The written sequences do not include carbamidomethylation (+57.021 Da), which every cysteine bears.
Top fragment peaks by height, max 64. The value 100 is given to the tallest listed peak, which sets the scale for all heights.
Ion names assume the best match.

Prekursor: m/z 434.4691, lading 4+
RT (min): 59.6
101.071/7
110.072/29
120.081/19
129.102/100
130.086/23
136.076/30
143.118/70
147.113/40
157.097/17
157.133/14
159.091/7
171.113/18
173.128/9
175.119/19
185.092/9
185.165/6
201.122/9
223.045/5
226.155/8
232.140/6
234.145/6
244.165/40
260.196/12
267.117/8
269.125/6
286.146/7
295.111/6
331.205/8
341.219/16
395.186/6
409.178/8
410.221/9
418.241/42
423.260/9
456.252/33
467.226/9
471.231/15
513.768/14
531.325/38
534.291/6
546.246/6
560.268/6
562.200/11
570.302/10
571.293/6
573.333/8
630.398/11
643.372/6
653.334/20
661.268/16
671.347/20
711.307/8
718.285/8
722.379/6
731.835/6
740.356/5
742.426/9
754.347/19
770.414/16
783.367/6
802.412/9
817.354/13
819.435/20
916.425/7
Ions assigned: 147.113 y1+ +K | 260.196 y2+ +L | 423.260 y3+ +Y | 722.379 y6+ +GNQ | 819.435 y7+ +P | 410.221 y7++ | 740.356 y13++ | 157.097 b2+ +VG | 817.354 b8+ | 409.178 b8++ | 916.425 b9+ +V | 130.086 y1-NH3+ | 534.291 y4-NH3+ | 802.412 y7-NH3+ | 731.835 y13-NH3++ | 129.102 a2+ | 269.125 int(PGN) | 101.071 imm(Q) | 110.072 imm(H) | 136.076 imm(Y)
Top hit: VGVN[+0.9840]GDHHVPGNQYLK (fairly high)
Mods: deamidation on N4; Elemental formula: C76H115N23O24; Calculated monoisotopic mass: 1733.8485 Da; Precursor mass error: -0.7 ppm; Intensity explained: 36%; Source protein: Phospholipid phosphatase-related protein type 4 (Plppr4, Q7TME0); Observed mass: 1733.847 Da; Residues the ladder does not order: V1-G2, N4-H8, G11-Q13

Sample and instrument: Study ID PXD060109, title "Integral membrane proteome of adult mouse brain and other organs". Source organism: Mus musculus. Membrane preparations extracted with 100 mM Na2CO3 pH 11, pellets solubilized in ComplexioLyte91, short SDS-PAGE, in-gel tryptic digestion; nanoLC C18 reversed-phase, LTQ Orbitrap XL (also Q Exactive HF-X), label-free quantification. Recorded for this sample: genotype: wild type; material: forebrain; extract: integral membrane fraction (carbonate-extracted); time: adult. Digestion enzyme: trypsin.